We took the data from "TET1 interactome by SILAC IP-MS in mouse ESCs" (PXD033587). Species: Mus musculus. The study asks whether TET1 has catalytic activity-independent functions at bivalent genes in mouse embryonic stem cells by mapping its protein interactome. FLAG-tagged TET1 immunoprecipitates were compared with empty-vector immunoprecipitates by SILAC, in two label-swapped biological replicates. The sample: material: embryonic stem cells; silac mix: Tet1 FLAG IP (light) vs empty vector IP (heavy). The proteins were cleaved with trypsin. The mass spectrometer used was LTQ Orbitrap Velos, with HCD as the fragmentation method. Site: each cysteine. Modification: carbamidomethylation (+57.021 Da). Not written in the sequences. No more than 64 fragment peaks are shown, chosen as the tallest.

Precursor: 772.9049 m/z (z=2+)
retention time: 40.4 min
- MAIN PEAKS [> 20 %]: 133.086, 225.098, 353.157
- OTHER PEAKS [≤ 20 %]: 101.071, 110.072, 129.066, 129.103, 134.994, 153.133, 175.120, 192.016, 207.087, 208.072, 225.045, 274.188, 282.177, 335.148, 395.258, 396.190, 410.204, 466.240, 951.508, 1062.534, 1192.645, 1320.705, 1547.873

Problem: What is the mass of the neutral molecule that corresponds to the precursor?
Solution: The expression (m/z − 1.00728) × 2 evaluates to 1543.795 Da.

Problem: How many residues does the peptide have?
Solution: Length: 13 residues.

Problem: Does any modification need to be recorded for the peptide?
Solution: Yes. The peptide carries the following: a heavy SILAC label on K13.

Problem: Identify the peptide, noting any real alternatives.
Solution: SHQIQGLEEQIEK[+6.0201]
Posterior probability: 99%

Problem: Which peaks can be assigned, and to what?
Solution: 225.098 is b2, 353.157 is b3, 1062.534 is y9-17, 110.072 is immonium H, 282.177 is y2, 153.133 is y1, 951.508 is y8, 466.240 is b4, 335.148 is b3-18, 101.071 is immonium Q, 1192.645 is y10, 1320.705 is y11, 395.258 is y3, 207.087 is b2-18

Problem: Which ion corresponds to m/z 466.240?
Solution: m/z 466.240: b4, the first 4 residues (SHQI), charge 1+.

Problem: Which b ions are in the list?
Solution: b2, b3 and b4.

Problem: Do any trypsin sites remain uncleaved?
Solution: The peptide contains none.